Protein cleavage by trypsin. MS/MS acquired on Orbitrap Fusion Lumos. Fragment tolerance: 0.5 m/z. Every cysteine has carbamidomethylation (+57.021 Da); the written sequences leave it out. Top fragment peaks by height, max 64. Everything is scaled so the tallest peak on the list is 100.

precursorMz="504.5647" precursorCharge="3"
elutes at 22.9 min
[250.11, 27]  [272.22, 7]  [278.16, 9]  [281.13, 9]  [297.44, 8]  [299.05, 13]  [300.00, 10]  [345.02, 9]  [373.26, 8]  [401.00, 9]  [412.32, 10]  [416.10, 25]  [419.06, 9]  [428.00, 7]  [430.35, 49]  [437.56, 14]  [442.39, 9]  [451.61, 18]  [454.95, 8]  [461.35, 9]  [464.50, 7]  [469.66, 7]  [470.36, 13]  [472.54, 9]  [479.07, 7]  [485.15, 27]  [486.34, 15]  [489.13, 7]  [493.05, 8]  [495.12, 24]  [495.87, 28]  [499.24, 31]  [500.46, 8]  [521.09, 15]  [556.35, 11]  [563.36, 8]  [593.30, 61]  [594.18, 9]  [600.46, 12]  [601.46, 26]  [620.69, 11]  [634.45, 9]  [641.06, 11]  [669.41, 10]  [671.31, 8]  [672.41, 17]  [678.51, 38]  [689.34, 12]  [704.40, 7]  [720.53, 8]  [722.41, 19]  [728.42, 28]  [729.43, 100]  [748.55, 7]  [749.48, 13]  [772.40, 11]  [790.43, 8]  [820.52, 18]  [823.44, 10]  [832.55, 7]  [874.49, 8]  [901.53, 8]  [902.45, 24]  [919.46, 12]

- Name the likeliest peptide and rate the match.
  ANKDMETEYGTPR
P(correct): 99%

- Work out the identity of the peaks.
  272.22: y2, 373.26: y3, 430.35: y4, 593.30: y5, 594.18: y5 iso1, 669.41: b12 2+, 671.31: b6-H2O, 689.34: b6, 704.40: y6-H2O, 722.41: y6, 772.40: b7-H2O, 790.43: b7, 823.44: y7, 919.46: b8

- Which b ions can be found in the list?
  b6, b7, b8 and b12.